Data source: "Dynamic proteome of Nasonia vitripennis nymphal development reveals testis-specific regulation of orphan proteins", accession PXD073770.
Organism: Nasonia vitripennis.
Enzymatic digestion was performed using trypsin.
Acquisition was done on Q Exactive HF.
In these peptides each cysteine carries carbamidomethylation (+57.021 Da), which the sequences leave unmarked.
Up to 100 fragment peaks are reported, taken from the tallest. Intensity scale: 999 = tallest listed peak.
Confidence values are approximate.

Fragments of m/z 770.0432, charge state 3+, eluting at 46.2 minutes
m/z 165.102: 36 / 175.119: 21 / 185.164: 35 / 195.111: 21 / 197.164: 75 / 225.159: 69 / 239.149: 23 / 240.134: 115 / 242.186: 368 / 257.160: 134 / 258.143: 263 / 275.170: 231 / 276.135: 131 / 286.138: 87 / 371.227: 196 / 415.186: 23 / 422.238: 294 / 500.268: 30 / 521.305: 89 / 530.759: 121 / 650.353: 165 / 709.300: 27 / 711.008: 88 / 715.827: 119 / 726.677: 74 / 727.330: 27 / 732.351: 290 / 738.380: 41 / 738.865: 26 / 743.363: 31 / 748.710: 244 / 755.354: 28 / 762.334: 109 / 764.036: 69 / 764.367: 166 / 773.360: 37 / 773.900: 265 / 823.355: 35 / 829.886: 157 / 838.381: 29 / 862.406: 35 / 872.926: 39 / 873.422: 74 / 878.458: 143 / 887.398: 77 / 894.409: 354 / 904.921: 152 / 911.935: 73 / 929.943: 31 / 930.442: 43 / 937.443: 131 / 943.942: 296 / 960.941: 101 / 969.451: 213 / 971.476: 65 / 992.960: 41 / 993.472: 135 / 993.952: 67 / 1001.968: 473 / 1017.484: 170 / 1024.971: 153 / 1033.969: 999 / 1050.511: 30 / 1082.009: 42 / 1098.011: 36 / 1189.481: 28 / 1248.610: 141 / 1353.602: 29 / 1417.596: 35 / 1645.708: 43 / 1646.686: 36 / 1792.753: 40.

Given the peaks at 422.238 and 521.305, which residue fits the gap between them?
The step is 99.067; valine (V) has residue mass 99.068 and matches it.

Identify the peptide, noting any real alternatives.
LKEEM(ox)DAARPTGDLDEVFQK
Certainty: 99%

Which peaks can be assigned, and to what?
1033.97 y18²⁺ | 1001.97 y18-CH4SO²⁺ | 242.19 b2 | 894.41 b16²⁺ | 943.94 b17²⁺ | 422.24 y3 | 732.35 y19³⁺ | 773.90 y14²⁺ | 258.14 y2-NH3 | 748.71 p-CH4SO³⁺ | 275.17 y2 | 969.45 y17²⁺ | 371.23 b3 | 1017.48 b18²⁺ | 764.37 p-NH3³⁺ | 650.35 y5 | 829.89 b15²⁺ | 1024.97 y18-H2O²⁺ | 904.92 y16²⁺ | 878.46 y7 | 1248.61 y11 | 993.47 y8 | 257.16 y2-H2O | 937.44 y17-CH4SO²⁺ | 276.14 FQ internal | 530.76 b9²⁺ | 715.83 b13²⁺ | 762.33 b6 | 960.94 y17-NH3²⁺ | 521.31 y4 | 286.14 GDL internal | 887.40 b8-NH3 | 873.42 y16-CH4SO²⁺ isotope | 764.04 p-H2O³⁺ | 225.16 b2-NH3 | 738.38 y13²⁺ | 872.93 y16-CH4SO²⁺ | 1098.01 y19²⁺ | 500.27 b4 | 1050.51 y9